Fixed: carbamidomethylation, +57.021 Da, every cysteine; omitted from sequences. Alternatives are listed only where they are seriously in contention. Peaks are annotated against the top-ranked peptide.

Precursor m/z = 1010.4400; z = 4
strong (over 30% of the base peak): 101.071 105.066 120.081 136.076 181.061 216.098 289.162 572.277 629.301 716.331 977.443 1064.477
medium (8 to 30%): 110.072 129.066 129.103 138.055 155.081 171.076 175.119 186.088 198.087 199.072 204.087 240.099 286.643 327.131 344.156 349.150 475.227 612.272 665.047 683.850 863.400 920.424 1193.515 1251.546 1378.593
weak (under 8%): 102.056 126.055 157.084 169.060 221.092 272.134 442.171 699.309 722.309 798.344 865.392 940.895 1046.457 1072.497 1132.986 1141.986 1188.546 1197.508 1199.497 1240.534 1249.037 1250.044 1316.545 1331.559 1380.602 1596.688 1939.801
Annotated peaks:
175.119 y(1) +R
289.162 y(2) +N
475.227 y(4) +GE
572.277 y(5) +P
286.643 y(5)^2+
629.301 y(6) +G
716.331 y(7) +S
863.400 y(8) +F
920.424 y(9) +G
977.443 y(10) +G
1064.477 y(11) +S
1193.515 y(12) +E
1378.593 y(14) +GQ
1240.534 y(24)^2+
216.098 b(2) +SQ
344.156 b(3) +Q
1199.497 b(22)^2+
1249.037 b(23)^2+ +V
272.134 y(2)-NH3
612.272 y(6)-NH3
699.309 y(7)-NH3
1046.457 y(11)-H2O
198.087 b(2)-H2O
199.072 b(2)-NH3
327.131 b(3)-NH3
155.081 int(GP)
186.088 int(GQ)
221.092 int(YG)
349.150 int(YGQ)
101.071 immonium Q
102.056 immonium E
110.072 immonium H
120.081 immonium F
136.076 immonium Y
Candidates:
* SQQSSSYGQQSSFRQDHPSSMGVYGQESGGFSGPGENR with an M+1 precursor, probability 90%
Modifications: none
Chemical formula: C166H245N53O64S
Bond coverage: 17 of 37
Protein: RNA-binding protein EWS (EWSR1, Q01844)
Protein positions: 255-292
Species: Homo sapiens
Residues whose order the peaks leave open: S1-Q2, S4-R14, Q15-G22, G25-Q26, G35-E36

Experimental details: Taxon: Homo sapiens. Experimental condition: material: peripheral blood mononuclear cells; treatment: inflammatory stimulation plus dexamethasone; extract: nuclear proteins; method: Q Exactive LC-MS/MS. Note that fragmentation was by HCD.